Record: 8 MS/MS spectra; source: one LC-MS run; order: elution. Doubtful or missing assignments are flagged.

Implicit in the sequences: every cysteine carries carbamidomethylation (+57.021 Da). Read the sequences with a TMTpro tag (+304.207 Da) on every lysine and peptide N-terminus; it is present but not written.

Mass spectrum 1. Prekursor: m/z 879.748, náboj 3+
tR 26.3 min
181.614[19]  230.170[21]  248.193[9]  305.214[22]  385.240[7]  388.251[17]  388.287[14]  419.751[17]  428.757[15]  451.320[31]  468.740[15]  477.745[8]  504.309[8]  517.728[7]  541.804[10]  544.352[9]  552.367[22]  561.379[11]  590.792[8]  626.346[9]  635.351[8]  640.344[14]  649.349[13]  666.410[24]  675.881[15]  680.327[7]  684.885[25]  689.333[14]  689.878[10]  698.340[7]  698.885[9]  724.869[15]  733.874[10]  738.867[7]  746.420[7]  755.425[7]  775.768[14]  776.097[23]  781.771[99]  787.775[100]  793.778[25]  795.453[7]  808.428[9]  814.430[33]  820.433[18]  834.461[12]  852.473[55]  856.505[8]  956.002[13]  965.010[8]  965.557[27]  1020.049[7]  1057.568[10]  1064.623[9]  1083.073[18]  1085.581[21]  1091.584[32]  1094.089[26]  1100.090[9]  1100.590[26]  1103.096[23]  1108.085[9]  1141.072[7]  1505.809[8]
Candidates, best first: {"T[Phospho]RSRS[Phospho]PES[Phospho]QVIGENTK": 0.55, "T[Phospho]RS[Phospho]RSPES[Phospho]QVIGENTK": 0.20, "TRS[Phospho]RS[Phospho]PES[Phospho]QVIGENTK": 0.10, "T[Phospho]RS[Phospho]RS[Phospho]PESQVIGENTK": 0.10}
The fragments leave the site open.
Precursor neutral mass: 2636.222 Da
Ions assigned, assuming the first:
- 305.214: whole tag
- 451.320: y1
- 477.745: b5-H3PO4(2+)
- 517.728: b5-H2O(2+)
- 544.352: b2-H3PO4
- 552.367: y2
- 590.792: b7-H3PO4(2+)
- 666.410: y3
- 795.453: y4
- 834.461: y5-H2O
- 852.473: y5
- 965.557: y6
- 1064.623: y7

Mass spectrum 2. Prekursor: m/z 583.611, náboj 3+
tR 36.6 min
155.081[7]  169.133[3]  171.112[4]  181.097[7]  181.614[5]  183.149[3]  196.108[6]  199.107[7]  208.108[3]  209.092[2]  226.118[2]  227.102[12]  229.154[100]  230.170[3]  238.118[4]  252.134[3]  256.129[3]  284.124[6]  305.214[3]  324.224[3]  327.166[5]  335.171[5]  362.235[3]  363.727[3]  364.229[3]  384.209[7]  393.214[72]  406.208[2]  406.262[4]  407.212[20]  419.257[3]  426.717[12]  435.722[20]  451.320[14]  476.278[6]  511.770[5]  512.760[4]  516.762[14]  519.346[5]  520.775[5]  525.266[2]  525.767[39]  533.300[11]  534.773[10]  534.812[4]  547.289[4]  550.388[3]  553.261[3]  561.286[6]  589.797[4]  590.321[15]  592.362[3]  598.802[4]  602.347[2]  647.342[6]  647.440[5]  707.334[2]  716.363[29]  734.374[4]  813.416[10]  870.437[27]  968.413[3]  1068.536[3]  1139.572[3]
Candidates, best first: {"GGGGGGS[Phospho]PGPTAGPEPL": 0.99}
Intensity explained: 41%; Precursor neutral mass: 1747.811 Da; Specificity: one end was not made by the enzyme; Stretches of unproven order: S7-G9, P10-E15, P16-L17
Ions assigned:
- 226.118: internal AGP
- 229.154: y2
- 238.118: internal GPT-H2O
- 252.134: internal PGP
- 256.129: internal GPT
- 284.124: internal GPE
- 305.214: whole tag
- 327.166: internal GPTA
- 362.235: b1
- 419.257: b2
- 476.278: b3
- 533.300: b4
- 553.261: internal PTAGPE
- 590.321: b5
- 647.342: b6
- 716.363: b7-H3PO4
- 813.416: b8-H3PO4
- 870.437: b9-H3PO4
- 968.413: b9
- 1068.536: b11-H3PO4
- 1139.572: b12-H3PO4

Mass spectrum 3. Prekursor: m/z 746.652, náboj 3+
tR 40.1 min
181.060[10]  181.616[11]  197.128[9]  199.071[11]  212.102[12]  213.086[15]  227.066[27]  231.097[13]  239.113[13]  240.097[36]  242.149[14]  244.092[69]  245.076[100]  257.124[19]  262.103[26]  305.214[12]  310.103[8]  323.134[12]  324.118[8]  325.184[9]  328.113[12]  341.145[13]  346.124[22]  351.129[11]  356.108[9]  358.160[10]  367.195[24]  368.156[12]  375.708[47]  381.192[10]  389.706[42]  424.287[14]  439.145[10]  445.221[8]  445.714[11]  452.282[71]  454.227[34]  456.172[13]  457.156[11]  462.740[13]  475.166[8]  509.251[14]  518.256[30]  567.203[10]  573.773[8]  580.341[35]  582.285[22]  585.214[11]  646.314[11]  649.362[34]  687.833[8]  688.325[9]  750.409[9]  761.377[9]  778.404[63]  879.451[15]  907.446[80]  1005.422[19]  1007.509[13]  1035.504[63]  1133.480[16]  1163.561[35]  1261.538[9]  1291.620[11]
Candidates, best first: {"FQS[Phospho]EEQQQTEDELQD": 0.99}
Intensity explained: 56%; Precursor neutral mass: 2236.934 Da; Specificity: one end was not made by the enzyme; Stretches of unproven order: S3-E5, Q8-L13, Q14-D15
Ions assigned:
- 213.086: internal TE-H2O
- 231.097: internal TE
- 242.149: internal LQ
- 244.092: y2-H2O
- 245.076: y2-NH3
- 257.124: internal QQ
- 262.103: y2
- 305.214: whole tag
- 328.113: internal TED-H2O
- 346.124: internal TED
- 358.160: y3-NH3
- 424.287: a1
- 452.282: b1
- 475.166: internal TEDE
- 580.341: b2
- 649.362: b3-H3PO4
- 778.404: b4-H3PO4
- 907.446: b5-H3PO4
- 1005.422: b5
- 1035.504: b6-H3PO4
- 1133.480: b6
- 1163.561: b7-H3PO4
- 1261.538: b7
- 1291.620: b8-H3PO4

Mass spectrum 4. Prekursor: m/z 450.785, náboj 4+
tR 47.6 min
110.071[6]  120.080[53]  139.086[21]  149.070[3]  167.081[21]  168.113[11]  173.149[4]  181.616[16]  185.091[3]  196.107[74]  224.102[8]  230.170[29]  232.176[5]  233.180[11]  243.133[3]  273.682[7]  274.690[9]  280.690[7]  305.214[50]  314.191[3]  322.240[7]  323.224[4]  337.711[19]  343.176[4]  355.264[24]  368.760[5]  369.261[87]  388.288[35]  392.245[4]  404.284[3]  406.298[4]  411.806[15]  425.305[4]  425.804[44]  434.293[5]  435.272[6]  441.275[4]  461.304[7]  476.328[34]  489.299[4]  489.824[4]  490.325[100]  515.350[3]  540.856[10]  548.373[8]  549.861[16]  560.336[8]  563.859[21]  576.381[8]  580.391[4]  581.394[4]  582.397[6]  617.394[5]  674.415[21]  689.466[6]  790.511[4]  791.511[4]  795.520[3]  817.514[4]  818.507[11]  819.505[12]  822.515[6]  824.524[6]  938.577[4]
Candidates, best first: {"KLEFGS[Dehydrated]PK": 0.90}
Intensity explained: 45%; Precursor neutral mass: 1799.111 Da; Stretches of unproven order: P7-K8
Ions assigned:
- 120.080: F immonium
- 224.102: internal GS[Dehydrated]P
- 274.690: y2(2+)
- 305.214: whole tag
- 337.711: y4(2+)
- 369.261: b1(2+)
- 425.804: b2(2+)
- 434.293: y1-NH3
- 490.325: b3(2+)
- 548.373: y2
- 563.859: b4(2+)
- 617.394: y3
- 674.415: y4

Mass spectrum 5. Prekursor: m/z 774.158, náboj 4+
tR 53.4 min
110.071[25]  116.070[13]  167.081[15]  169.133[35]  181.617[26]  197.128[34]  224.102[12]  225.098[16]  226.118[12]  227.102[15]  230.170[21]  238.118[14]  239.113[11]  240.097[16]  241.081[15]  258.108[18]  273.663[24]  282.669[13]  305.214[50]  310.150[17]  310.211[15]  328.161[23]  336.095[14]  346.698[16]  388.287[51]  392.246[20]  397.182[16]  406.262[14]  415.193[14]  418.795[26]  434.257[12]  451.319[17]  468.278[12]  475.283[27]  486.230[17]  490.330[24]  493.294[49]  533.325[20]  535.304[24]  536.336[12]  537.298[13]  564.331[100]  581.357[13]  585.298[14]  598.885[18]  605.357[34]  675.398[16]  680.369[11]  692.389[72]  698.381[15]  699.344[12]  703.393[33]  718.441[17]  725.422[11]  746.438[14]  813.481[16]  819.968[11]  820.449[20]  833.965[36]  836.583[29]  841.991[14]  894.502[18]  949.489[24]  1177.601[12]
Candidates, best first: {"STAQQELDGKPASPT[Phospho]PVIVASHTA": 0.55, "STAQQELDGKPAS[Phospho]PTPVIVASHTA": 0.45}
The fragments leave the site open.
Precursor neutral mass: 3092.603 Da
Ions assigned, assuming the first:
- 110.071: H immonium
- 305.214: whole tag
- 310.150: y3-H2O
- 310.211: internal PVI
- 328.161: y3
- 392.246: b1
- 397.182: y4-H2O
- 415.193: y4
- 475.283: b2-H2O
- 486.230: y5
- 493.294: b2
- 536.336: a3
- 564.331: b3
- 585.298: y6
- 605.357: internal DGK
- 680.369: y7-H2O
- 692.389: b4
- 698.381: y7
- 718.441: internal LDGK
- 820.449: b5
- 833.965: b10(2+)
- 894.502: y9
- 949.489: b6
- 1177.601: b8

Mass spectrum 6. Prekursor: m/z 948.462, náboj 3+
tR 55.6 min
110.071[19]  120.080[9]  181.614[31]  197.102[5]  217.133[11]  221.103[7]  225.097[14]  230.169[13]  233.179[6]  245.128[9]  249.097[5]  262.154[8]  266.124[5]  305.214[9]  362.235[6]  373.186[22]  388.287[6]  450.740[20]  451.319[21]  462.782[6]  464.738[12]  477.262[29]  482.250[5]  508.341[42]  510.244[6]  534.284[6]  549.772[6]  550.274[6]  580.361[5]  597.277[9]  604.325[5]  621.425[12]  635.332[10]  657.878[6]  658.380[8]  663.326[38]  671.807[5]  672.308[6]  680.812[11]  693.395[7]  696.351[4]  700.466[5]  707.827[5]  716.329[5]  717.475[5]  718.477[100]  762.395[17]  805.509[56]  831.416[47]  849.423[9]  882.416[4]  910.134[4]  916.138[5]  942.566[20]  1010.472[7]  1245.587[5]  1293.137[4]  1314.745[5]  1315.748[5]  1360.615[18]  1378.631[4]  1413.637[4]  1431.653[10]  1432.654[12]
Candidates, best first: {"GDGEVS[Phospho]PSTEDAPFQHSPLGK": 0.70, "GDGEVSPS[Phospho]TEDAPFQHSPLGK": 0.20, "GDGEVSPST[Phospho]EDAPFQHSPLGK": 0.10}
The fragments leave the site open.
Precursor neutral mass: 2842.364 Da
Ions assigned, assuming the first:
- 110.071: H immonium
- 120.080: F immonium
- 197.102: internal HS-CO
- 217.133: internal PF-CO
- 225.097: internal HS
- 245.128: internal PF
- 266.124: internal QH
- 305.214: whole tag
- 362.235: b1
- 373.186: internal PFQ
- 451.319: y1
- 462.782: y6-H2O(2+)
- 477.262: b2
- 508.341: y2
- 510.244: internal PFQH
- 534.284: b3
- 597.277: internal PFQHS
- 621.425: y3
- 635.332: a4
- 657.878: y9(2+)
- 658.380: y9(2+) iso1
- 663.326: b4
- 693.395: y10(2+)
- 700.466: y4-H2O
- 718.477: y4
- 762.395: b5
- 805.509: y5
- 831.416: b6-H3PO4
- 942.566: y6
- 1245.587: b10-H3PO4
- 1314.745: y9
- 1315.748: y9 iso1
- 1360.615: b11-H3PO4
- 1431.653: b12-H3PO4
- 1432.654: b12-H3PO4 iso1

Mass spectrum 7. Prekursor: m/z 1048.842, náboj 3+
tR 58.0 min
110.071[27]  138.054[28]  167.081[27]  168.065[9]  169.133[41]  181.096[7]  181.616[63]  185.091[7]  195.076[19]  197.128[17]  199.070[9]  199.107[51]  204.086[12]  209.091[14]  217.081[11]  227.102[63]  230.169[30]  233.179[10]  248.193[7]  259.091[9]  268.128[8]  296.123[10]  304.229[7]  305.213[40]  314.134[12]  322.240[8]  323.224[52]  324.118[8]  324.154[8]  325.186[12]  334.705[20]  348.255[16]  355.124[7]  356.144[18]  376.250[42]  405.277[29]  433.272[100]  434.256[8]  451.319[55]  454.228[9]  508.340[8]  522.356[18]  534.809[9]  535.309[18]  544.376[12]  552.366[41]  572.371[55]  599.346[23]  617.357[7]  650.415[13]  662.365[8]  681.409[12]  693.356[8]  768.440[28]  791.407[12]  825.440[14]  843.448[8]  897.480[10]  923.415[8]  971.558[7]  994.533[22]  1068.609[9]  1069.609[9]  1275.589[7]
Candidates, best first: {"APVPS[Phospho]TCSSTFPEELSPPSHQAK isolated at M+2": 0.40, "APVPST[Phospho]CSSTFPEELSPPSHQAK isolated at M+2": 0.15, "APVPSTCSSTFPEELS[Phospho]PPSHQAK isolated at M+2": 0.10}
The fragments leave the site open.
Precursor neutral mass: 3143.504 Da (M+2 peak)
Ions assigned, assuming the first:
- 110.071: H immonium
- 305.213: whole tag
- 348.255: a1
- 356.144: internal PEE
- 376.250: b1
- 451.319: y1
- 522.356: y2
- 534.809: y7(2+)
- 535.309: y7(2+) iso1
- 544.376: a3
- 572.371: b3
- 650.415: y3
- 971.558: y6
- 1068.609: y7
- 1069.609: y7 iso1

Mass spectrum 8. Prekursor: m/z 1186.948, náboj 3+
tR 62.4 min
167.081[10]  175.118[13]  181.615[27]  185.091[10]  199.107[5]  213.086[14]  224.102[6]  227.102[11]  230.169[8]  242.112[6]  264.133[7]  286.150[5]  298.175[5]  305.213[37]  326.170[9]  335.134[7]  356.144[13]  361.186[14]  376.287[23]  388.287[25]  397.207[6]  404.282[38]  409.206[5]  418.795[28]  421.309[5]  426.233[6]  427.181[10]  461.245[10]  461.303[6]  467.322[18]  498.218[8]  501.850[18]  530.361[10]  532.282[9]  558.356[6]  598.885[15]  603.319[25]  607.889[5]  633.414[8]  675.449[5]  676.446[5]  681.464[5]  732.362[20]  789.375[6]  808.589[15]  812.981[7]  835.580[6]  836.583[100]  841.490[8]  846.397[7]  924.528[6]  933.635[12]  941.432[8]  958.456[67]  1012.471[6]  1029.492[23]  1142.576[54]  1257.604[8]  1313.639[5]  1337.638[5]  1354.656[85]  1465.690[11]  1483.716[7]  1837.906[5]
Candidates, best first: {"VKPPPS[Phospho]PTTEGPSLQPDLAPEEAAGTQR": 0.90}
Intensity explained: 80%; Precursor neutral mass: 3557.822 Da; Stretches of unproven order: P4-Q15, P20-E21, G25-Q27
Ions assigned:
- 167.081: internal PS-H2O
- 175.118: y1
- 185.091: internal PS
- 199.107: internal PT
- 213.086: internal PD
- 224.102: internal GPS-H2O
- 227.102: internal PE
- 242.112: internal GPS
- 286.150: y2-NH3
- 298.175: internal PSL
- 305.213: whole tag
- 326.170: internal PDL
- 356.144: internal PEE
- 376.287: a1
- 397.207: internal PDLA
- 404.282: b1
- 418.795: b2(2+)
- 426.233: internal PSLQ
- 427.181: internal APEE
- 461.245: y4
- 467.322: b3(2+)
- 498.218: internal PEEAA
- 530.361: internal KP
- 532.282: y5
- 598.885: b6-H3PO4(2+)
- 603.319: y6
- 732.362: y7
- 808.589: a2
- 812.981: b10-H3PO4(2+)
- 836.583: b2
- 841.490: b11-H3PO4(2+)
- 933.635: b3
- 941.432: y9-NH3
- 958.456: y9
- 1012.471: y10-NH3
- 1029.492: y10
- 1142.576: y11
- 1257.604: y12
- 1337.638: y13-NH3
- 1354.656: y13
- 1465.690: y14-NH3

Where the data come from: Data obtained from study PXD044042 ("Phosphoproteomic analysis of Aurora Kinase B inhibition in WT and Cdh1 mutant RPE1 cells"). The sample comes from Homo sapiens. Experimental condition: strain: RPE1; material: cells; tmt mix: wild type and Cdh1 mutant, barasertib and untreated. Digestion enzyme: trypsin. Recorded with HCD fragmentation (instrument: Orbitrap Eclipse).